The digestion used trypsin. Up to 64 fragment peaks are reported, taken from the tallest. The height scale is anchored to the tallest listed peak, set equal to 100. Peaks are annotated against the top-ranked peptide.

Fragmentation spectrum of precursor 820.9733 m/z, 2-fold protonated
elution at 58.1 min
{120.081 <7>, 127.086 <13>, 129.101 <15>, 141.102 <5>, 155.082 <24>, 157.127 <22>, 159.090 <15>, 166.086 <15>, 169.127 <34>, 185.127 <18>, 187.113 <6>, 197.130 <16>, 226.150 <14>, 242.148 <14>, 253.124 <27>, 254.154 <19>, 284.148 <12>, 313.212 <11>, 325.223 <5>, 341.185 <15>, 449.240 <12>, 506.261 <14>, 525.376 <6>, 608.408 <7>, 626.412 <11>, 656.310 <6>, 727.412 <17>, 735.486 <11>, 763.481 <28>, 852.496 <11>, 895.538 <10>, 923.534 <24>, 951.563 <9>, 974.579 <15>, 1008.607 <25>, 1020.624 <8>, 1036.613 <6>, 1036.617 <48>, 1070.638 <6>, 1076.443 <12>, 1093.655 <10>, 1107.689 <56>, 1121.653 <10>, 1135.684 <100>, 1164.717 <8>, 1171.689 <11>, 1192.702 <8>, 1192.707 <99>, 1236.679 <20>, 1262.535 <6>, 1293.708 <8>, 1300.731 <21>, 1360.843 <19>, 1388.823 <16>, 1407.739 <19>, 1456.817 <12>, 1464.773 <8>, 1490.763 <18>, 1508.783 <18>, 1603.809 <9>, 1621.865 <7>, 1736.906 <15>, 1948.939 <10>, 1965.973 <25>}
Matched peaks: {"immonium F": 120.081, "y1": 166.086, "b2": 185.127, "b3": 242.148, "int. GPVS": 341.185, "y4": 449.240, "y5": 506.261, "b7": 727.412, "a9": 895.538, "b9": 923.534, "b10": 1036.617, "y10": 1070.638, "a11": 1107.689, "b11": 1135.684, "a12": 1164.717, "y11": 1171.689, "b12": 1192.707, "y12": 1300.731, "b14": 1388.823, "y14": 1456.817}
Best match: ALGVETRPVLVGPVSF, 99%
Modifications: none
Molecular formula: C76H125N19O21
Theoretical neutral mass: 1639.9297 Da
Observed mass: 1639.932 Da